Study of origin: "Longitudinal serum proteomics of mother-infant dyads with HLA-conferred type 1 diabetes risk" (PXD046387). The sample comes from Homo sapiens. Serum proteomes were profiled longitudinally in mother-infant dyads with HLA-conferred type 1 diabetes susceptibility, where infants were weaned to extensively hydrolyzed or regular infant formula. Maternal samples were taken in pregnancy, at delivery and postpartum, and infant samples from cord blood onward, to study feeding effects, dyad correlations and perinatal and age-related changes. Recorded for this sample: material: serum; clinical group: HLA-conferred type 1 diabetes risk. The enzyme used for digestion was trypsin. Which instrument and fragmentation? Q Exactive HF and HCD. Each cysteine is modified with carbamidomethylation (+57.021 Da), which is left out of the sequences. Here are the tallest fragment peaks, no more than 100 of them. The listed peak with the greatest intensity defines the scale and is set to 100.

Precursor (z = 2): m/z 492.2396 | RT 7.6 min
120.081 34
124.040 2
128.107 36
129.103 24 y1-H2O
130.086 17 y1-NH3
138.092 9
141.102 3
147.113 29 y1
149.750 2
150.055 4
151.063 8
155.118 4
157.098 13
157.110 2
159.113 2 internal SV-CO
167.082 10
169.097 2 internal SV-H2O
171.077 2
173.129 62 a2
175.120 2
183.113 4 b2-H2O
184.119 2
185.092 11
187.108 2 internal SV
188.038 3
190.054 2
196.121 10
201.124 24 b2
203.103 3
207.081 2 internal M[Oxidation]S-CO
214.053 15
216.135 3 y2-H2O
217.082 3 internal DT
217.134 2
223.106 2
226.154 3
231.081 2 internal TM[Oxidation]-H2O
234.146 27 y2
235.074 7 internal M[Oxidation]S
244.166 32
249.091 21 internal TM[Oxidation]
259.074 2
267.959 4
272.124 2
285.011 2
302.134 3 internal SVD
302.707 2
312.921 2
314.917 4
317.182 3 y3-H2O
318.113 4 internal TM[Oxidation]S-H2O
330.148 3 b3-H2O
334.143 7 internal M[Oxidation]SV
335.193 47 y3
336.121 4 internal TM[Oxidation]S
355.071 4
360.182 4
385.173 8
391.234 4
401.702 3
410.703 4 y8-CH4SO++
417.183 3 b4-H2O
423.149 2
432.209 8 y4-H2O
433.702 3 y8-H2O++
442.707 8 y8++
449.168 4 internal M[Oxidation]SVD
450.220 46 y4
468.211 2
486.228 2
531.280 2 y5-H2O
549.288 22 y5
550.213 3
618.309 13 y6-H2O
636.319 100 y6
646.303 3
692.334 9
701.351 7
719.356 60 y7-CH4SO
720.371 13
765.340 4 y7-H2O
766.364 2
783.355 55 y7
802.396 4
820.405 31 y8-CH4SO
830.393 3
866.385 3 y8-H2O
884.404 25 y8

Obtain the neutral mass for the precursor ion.
(m/z − 1.00728) × 2 = 982.465 Da.

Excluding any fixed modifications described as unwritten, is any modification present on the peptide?
Yes. The peptide carries the following: oxidation on M3.

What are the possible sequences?
- VTM[Oxidation]SVDTSK: secure

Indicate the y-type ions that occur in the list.
y1, y2, y3, y4, y5, y6, y7 and y8.

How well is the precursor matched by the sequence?
The mass error is +0.5 ppm, as the calculated m/z is 492.2393.

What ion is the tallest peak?
Peak m/z 636.319 -> y6: the last 6 residues (SVDTSK), charge 1+.